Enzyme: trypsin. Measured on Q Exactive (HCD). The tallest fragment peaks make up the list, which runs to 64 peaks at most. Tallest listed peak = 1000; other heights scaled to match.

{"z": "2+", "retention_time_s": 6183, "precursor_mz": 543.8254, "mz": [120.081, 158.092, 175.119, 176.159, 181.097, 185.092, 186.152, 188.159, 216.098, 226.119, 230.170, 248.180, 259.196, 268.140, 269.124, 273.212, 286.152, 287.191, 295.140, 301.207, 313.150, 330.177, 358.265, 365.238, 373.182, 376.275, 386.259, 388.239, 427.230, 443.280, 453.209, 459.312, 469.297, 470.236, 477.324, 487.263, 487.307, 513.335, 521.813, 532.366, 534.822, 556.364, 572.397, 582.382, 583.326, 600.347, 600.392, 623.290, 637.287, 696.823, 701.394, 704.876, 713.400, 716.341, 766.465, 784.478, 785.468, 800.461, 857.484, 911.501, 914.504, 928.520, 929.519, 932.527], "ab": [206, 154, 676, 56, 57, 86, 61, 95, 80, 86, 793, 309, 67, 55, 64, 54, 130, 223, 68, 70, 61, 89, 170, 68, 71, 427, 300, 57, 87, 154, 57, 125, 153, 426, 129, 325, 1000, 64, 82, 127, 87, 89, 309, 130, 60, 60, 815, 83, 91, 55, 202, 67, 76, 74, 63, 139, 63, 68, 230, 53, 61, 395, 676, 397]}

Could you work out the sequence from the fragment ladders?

Neutral precursor mass: 1085.636 Da, from m/z 543.8254 at charge 2+.

y ions, from the C-terminus, starting at water plus a proton (19.018):
y1 175.119: +156.101 = R
y(n) 487.263: +312.144 = an unread stretch
y(n) 600.347: +113.084 = L/I
y(n) 701.394: +101.047 = T
y(n) 800.461: +99.067 = V
From the end of the y ladder to the whole peptide (MH+): 286.18 = G with the terminal +229.16

Stepping through the b ions from the N-terminus, beginning from a proton (1.007):
b1 287.191: +286.184 = G with the terminal +229.16
b2 386.259: +99.068 = V
b3 487.307: +101.048 = T
b4 600.392: +113.085 = L/I
b6 784.478: +184.086 = a gap consistent with P + S
From: last b ion; to: whole peptide (MH+ - H2O); difference: 284.15 = a gap consistent with Q + R

Between the cleavages of b 784.478 and y 175.119, by the precursor mass: 128.05 = Q

That gives [+229.1629]-GVTL[184.086]QR; these steps do not settle the rest. Any L could be I.

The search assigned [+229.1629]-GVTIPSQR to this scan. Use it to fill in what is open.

184.086 Da is PS, whose residues add up to 184.085.
Its calculated mass is 1085.640 Da, and the precursor gives 1085.636.

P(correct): 99%
Ions assigned: 175.12: y1 +R | 487.26: y4 +PSQ | 600.35: y5 +I | 701.39: y6 +T | 800.46: y7 +V | 287.19: b1 +[+229.1629]-G | 386.26: b2 +V | 487.31: b3 +T | 600.39: b4 +I | 784.48: b6 +PS | 158.09: y1-NH3 | 286.15: y2-NH3 | 373.18: y3-NH3 | 470.24: y4-NH3 | 469.30: b3-H2O | 582.38: b4-H2O | 766.47: b6-H2O | 259.20: a1 | 358.27: a2 | 459.31: a3 | 572.40: a4 | 534.82: parent-H2O²⁺ | 185.09: internal PS | 216.10: internal SQ | 295.14: internal PSQ-H2O | 313.15: internal PSQ | 230.17: tag ion